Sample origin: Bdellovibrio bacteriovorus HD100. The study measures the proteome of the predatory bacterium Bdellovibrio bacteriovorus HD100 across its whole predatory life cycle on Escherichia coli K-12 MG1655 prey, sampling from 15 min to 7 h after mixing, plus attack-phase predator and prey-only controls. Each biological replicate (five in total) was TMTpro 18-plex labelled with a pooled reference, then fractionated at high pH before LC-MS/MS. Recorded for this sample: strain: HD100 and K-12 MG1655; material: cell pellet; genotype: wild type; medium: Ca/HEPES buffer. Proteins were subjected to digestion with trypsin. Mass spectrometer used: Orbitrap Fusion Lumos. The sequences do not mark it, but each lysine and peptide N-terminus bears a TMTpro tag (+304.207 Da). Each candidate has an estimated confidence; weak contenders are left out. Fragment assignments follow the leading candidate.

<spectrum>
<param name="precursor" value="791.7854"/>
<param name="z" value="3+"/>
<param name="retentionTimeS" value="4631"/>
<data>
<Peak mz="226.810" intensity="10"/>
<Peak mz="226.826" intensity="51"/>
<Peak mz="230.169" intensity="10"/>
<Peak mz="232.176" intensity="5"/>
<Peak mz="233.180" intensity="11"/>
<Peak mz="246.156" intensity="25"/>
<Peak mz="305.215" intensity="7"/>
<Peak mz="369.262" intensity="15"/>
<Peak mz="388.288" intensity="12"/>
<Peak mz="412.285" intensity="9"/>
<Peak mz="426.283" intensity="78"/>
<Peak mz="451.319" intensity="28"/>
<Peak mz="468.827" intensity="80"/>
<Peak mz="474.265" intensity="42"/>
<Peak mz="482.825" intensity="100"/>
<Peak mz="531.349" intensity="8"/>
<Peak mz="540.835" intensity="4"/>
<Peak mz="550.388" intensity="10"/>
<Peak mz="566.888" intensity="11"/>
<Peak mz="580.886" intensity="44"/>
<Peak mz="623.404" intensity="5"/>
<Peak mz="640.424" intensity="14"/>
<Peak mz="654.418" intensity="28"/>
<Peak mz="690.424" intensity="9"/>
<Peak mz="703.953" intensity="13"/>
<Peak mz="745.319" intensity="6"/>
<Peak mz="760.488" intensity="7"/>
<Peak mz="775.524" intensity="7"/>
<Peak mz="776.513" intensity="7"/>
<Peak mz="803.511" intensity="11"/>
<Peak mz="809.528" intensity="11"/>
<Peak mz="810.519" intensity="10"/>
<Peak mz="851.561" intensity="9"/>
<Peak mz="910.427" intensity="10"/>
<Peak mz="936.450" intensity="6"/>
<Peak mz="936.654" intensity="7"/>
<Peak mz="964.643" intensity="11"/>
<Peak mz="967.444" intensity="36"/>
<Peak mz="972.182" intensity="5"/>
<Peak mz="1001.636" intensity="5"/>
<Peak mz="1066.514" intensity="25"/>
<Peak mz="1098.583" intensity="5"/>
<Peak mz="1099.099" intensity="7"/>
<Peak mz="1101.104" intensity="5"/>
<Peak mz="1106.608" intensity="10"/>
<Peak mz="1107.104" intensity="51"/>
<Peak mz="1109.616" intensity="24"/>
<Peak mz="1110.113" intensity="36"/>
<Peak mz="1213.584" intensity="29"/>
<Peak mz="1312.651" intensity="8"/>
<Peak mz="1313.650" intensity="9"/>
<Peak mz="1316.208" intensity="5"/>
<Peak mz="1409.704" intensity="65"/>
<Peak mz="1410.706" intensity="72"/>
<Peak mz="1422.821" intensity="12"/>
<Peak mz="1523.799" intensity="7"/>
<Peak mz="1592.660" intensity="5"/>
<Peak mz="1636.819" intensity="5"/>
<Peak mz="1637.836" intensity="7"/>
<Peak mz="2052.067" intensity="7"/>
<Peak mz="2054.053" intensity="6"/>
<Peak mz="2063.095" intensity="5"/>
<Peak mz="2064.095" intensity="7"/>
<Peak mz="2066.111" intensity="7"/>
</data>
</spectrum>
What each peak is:
ion	m/z
b3++	482.825
b2++	426.283
y13 isotope	1410.706
y13	1409.704
b5++	580.886
y4	474.265
y9	967.444
y11	1213.584
b6++	654.418
y2	246.156
y10	1066.514
b1++	369.262
b7++	703.953
b3	964.643
y8	910.427
y12 isotope	1313.650
b2	851.561
b4++	531.349
y12	1312.651
y15 isotope	1637.836
a3	936.654
whole tag	305.215
y15	1636.819
Best match: KNIPVFVGSSFDVEAR (very high, 99%)
Modified residues: only the fixed ones
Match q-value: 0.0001
From protein: Aspartokinase (lysC, Q6MRF3)
Protein positions: 281-296
Neutral mass: 2372.334 Da
Order not shown by the fragments: S9-D12, V13-E14, A15-R16